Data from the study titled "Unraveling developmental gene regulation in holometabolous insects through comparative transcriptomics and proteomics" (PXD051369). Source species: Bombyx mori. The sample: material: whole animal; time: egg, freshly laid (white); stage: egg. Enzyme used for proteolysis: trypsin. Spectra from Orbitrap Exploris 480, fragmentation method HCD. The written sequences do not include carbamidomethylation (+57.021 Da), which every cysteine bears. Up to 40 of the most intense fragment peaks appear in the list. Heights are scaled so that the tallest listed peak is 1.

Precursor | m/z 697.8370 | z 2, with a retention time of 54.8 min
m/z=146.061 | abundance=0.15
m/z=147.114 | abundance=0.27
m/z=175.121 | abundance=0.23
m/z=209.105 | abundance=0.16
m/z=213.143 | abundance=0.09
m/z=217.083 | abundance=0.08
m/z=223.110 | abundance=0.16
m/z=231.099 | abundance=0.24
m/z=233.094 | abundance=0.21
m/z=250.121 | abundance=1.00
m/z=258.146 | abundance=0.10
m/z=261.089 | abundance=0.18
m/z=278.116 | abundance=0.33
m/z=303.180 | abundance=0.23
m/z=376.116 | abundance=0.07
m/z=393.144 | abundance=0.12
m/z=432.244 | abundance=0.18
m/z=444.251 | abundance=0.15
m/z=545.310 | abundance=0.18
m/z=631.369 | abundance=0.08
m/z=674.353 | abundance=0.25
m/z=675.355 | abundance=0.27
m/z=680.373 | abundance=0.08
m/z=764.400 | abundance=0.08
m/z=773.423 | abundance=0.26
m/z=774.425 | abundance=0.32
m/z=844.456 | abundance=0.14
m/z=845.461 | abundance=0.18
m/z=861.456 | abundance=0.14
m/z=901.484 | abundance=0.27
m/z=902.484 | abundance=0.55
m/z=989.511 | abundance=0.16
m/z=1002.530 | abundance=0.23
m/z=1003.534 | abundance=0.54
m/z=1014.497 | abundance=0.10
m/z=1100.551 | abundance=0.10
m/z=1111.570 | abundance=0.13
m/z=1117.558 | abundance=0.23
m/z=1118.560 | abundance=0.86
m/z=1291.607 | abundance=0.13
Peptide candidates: {"NYDTGAVEIEQR": "99%"}
Mods: none; Calculated monoisotopic mass: 1393.6474 Da; Precursor error: +8.7 ppm; Share of listed intensity explained: 41%; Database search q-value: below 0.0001; Residues the ladder does not order: N1-Y2, I9-E10
Interpreted peaks:
ion	m/z
y1	175.121
int DT	217.083
a2	250.121
b2-NH3	261.089
b2	278.116
y2	303.180
b3-NH3	376.116
b3	393.144
y4	545.310
y5	674.353
y6	773.423
y7	844.456
y8	901.484
y9	1002.530
y10	1117.558